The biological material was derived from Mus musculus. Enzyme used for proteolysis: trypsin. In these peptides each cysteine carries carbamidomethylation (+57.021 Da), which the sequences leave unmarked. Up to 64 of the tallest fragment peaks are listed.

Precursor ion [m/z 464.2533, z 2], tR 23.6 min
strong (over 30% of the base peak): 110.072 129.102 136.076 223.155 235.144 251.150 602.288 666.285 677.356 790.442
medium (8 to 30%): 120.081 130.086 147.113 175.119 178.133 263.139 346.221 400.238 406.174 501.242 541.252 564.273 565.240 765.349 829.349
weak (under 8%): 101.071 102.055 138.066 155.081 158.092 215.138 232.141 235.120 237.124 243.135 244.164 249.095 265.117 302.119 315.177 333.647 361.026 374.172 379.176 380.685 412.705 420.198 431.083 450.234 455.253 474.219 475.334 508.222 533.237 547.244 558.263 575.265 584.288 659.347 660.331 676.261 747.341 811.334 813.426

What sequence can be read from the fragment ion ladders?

Precursor m/z 464.2533, charge 2+, neutral mass 926.492 Da.

The y series is read from the C-terminus and starts from water plus a proton (19.018):
y1 175.119: +156.101 = R
y? 450.234: +275.115 = maybe F + Q, or K + M(+15.99); order not shown
y? 564.273: +114.039 = N
y? 677.356: +113.083 = L/I
y? 790.442: +113.086 = L/I
MH+ exceeds the last y ion by 137.06, corresponding to H

Reading, N- to C-terminus: HLLN<gap 275.115>R (unresolved stretches are given as masses). L is written for L/I.

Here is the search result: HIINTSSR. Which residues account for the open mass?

275.115 Da is TSS, whose residues add up to 275.112.
Peptide mass: 926.493 Da (calculated).

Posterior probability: 0.99
Fragment matches:
175.119,y1
450.234,y4
564.273,y5
677.356,y6
790.442,y7
251.150,b2
158.092,y1-NH3
547.244,y5-NH3
659.347,y6-H2O
660.331,y6-NH3
346.221,b3-H2O
223.155,a2
455.253,parent-H2O²⁺
110.072,imm H
Another precursor seems to contribute: VYTGEM[Oxidation]GR, charge 2, m/z 464.71; its peaks: y2 232.141, b2 263.139, y3 379.176, y4 508.222, y5 565.240, y6 666.285, y7 829.349